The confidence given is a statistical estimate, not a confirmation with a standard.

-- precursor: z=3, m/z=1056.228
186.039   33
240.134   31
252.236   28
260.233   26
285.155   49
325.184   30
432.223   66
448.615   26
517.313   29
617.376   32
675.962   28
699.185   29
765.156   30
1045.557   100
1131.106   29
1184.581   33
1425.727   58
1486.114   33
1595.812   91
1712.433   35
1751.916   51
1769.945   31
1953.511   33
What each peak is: y6 617.376 | y11 1184.581 | y13 1425.727 | y15 1595.812 | y17 1751.916 | y21++ 1045.557 | b3 285.155 | b4 432.223 | PAA internal 240.134
Best candidate: GLNFIYQAAVPAAVGVGLLQASMYDVKGGTR (90%)
Monoisotopic mass: 3165.6645 Da
Cleavages seen: 8 of 30
Protein's organism: Chaetomium thermophilum
Neutral mass: 3165.662 Da
Order not fixed by the main ion series: G1-N3, I5-V10, P11-V14, G15-V16, G17-L18, L19-Q20, A21-D25, V26-R31

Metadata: Biological source: Thermochaetoides thermophila. Recorded for this sample: material: purified mitochondrial complex I. Digestion: trypsin. Acquisition details: instrument Orbitrap Fusion Lumos, fragmentation HCD.